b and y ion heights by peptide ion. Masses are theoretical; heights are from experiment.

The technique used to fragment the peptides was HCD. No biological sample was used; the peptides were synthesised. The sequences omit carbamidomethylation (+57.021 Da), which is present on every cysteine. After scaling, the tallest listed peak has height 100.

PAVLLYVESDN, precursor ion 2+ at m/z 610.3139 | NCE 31
(1087.567,14) b10
(756.465,10) b7
(657.397,61) b6
(563.231,12) y5
(494.334,48) b5
(464.162,15) y4
(381.250,55) b4
(335.120,23) y3
(268.166,49) b3
(248.088,26) y2
(169.097,18) b2
(133.061,100) y1

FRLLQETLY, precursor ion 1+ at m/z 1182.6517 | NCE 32
(1001.578,67) b8
(888.494,35) b7
(787.446,100) b6
(658.404,26) b5
(653.314,8) y5
(530.345,34) b4
(417.261,17) b3
(304.177,38) b2

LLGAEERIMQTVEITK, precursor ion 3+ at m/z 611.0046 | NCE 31
(1470.762,1) b13
(1062.586,1) y9
(1013.545,1) b9
(949.502,2) y8
(859.461,19) y15++
(818.462,1) y7
(802.919,100) y14++
(774.409,7) y13++
(769.420,1) b7
(738.890,6) y12++
(690.403,2) y6
(674.369,7) y11++
(609.847,2) y10++
(589.356,1) y5
(507.276,1) b9++
(490.287,4) y4
(361.245,6) y3
(355.234,1) b4
(284.197,3) b3
(248.160,12) y2
(227.175,11) b2
(147.113,8) y1

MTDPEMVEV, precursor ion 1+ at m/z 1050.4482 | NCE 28
(933.369,28) b8
(804.327,100) b7
(705.258,71) b6
(703.333,49) y6
(574.218,50) b5
(445.175,13) b4
(348.122,21) b3
(247.129,6) y2

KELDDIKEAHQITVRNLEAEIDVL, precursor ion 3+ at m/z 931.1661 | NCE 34
(842.462,26) b7
(714.367,74) b6
(686.378,59) y12++
(654.333,13) b11++
(601.283,100) b5
(590.304,48) b10++
(486.256,69) b4
(371.229,52) b3
(258.145,78) b2
(231.170,69) y2
(132.102,82) y1